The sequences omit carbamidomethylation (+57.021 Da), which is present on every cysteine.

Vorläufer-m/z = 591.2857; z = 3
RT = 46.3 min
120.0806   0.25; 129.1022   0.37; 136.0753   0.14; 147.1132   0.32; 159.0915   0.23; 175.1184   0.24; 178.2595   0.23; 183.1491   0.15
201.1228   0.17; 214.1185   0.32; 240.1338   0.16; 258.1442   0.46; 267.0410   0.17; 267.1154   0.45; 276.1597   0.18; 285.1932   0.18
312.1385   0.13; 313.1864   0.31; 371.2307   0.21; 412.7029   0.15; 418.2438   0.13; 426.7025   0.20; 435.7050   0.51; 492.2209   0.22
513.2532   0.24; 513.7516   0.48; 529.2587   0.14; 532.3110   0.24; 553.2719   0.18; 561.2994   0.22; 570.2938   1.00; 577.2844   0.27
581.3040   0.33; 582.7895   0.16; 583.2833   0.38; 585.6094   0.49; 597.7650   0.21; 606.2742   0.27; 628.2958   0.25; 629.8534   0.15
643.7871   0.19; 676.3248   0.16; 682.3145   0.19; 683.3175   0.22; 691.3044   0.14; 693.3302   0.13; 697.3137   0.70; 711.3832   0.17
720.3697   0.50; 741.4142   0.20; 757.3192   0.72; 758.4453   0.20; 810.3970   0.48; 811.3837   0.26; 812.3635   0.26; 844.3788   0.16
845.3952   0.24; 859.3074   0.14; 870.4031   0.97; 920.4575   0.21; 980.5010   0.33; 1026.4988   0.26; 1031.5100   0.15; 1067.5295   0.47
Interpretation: RK(+43.01)EEEHMIDWVEK (less likely, 20%); or (+43.01)-RKEEEHMIDWVEK (less likely, 15%)
Positional isomers that this scan does not fully resolve.
Observed mass: 1770.835 Da
Annotated peaks, taking the likeliest candidate:
147.11,y1 +K
276.16,y2 +E
561.30,y4 +WV
676.32,y5 +D
920.46,y7 +MI
529.26,y8(2+) +H
426.70,b6(2+)
492.22,b7(2+) +M
606.27,b9(2+) +ID
129.10,y1-H2O
258.14,y2-H2O
697.31,b5-H2O
597.77,b9-NH3(2+)
585.61,parent-NH3(3+)
159.09,W immonium

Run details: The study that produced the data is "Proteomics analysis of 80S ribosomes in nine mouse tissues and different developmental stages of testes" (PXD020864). The analysed material came from Mus musculus. Recorded for this sample: material: kidney; time: adult; extract: 80S ribosome (monosome) proteins. Enzyme used for proteolysis: trypsin. Spectra were recorded on Orbitrap Fusion Lumos using HCD fragmentation.